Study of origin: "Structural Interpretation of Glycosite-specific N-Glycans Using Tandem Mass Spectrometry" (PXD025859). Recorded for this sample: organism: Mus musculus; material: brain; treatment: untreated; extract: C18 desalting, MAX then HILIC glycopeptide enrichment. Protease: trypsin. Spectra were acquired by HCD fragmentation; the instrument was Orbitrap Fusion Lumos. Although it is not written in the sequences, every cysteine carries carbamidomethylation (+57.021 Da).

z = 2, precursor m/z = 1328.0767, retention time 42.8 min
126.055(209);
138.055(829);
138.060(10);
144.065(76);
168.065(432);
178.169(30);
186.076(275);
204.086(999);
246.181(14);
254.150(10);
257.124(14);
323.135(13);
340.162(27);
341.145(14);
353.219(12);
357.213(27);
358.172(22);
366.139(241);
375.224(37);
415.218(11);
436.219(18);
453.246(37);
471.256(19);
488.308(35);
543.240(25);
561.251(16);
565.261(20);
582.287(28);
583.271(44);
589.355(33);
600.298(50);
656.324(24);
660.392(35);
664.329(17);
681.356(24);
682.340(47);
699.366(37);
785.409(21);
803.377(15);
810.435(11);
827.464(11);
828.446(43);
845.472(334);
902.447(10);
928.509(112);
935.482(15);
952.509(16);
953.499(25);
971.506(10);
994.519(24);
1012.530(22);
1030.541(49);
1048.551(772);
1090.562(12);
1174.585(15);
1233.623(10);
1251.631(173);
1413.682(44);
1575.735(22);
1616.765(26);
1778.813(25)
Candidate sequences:
1) ANATIEVK with an N-glycan of about 1810 Da, composition not settled 0.90
Fragment matches: 246.18 (y(2)), 375.22 (y(3)), 488.31 (y(4)), 589.36 (y(5)), 660.39 (y(6)), 257.12 (b(3)), 358.17 (b(4)), 471.26 (b(5)), 600.30 (b(6)), 699.37 (b(7)), 357.21 (y(3)-H2O), 340.16 (b(4)-H2O), 341.15 (b(4)-NH3), 453.25 (b(5)-H2O), 582.29 (b(6)-H2O), 583.27 (b(6)-NH3), 681.36 (b(7)-H2O), 682.34 (b(7)-NH3), 138.06 (oxonium HexNAc fragment), 144.07 (oxonium HexNAc fragment), 168.07 (oxonium HexNAc-2H2O), 186.08 (oxonium HexNAc-H2O), 204.09 (oxonium HexNAc), 366.14 (oxonium HexHexNAc), 845.47 (Y0), 1048.55 (Y1), 1251.63 (Y2), 1413.68 (Y3), 1575.74 (Y4), 415.22 (internal-ATIE)